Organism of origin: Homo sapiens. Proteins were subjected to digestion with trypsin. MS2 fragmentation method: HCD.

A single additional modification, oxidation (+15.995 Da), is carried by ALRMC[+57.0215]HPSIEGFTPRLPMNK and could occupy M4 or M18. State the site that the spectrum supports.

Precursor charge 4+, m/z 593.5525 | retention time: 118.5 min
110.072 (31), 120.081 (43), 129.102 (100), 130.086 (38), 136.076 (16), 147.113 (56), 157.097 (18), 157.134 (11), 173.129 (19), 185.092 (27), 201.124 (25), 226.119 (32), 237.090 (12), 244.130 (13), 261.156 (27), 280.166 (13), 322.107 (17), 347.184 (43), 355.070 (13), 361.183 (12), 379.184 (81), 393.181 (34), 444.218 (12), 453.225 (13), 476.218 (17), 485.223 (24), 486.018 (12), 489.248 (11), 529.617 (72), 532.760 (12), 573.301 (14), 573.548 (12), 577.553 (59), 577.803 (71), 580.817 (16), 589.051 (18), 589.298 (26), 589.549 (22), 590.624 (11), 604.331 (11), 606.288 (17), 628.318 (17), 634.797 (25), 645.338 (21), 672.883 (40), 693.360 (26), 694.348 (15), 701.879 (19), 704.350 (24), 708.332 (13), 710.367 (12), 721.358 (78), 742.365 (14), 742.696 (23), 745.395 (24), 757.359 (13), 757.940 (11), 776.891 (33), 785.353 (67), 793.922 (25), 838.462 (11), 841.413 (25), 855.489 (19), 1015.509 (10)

M4 is the site: ALRM[+15.9949]C[+57.0215]HPSIEGFTPRLPMNK. Agreement with b6++ at 393.181, y14+++ at 529.617 and b6 at 785.353 is found for M4 but not for M18.

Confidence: 0.99
Assigned peaks: imm(H) (110.072), imm(F) (120.081), y1-H2O (129.102), y1-NH3 (130.086), y1 (147.113), int(PS-CO) (157.097), a2 (157.134), int(SI-CO) (173.129), int(PS) (185.092), int(SI) (201.124), y2-NH3 (244.130), y2 (261.156), b6++ (393.181), b8-H2O++ (476.218), b8++ (485.223), y4 (489.248), y14+++ (529.617), b9-H2O++ (532.760), p-CH4SO++++ (577.553), p-CH4SO++++ isotope (577.803), y10++ (580.817), p-H2O++++ (589.051), p-NH3++++ (589.298), p-NH3++++ isotope (589.549), b15+++ (590.624), b10++ (606.288), b16+++ (628.318), b11++ (634.797), y11++ (645.338), y12-NH3++ (693.360), y12++ (701.879), b18+++ (704.350), b12++ (708.332), b6-CH4SO (721.358), b19+++ (742.365), b19+++ isotope (742.696), y13++ (745.395), a6 (757.359), b6 (785.353), y14++ (793.922), y7-NH3 (838.462), y7 (855.489)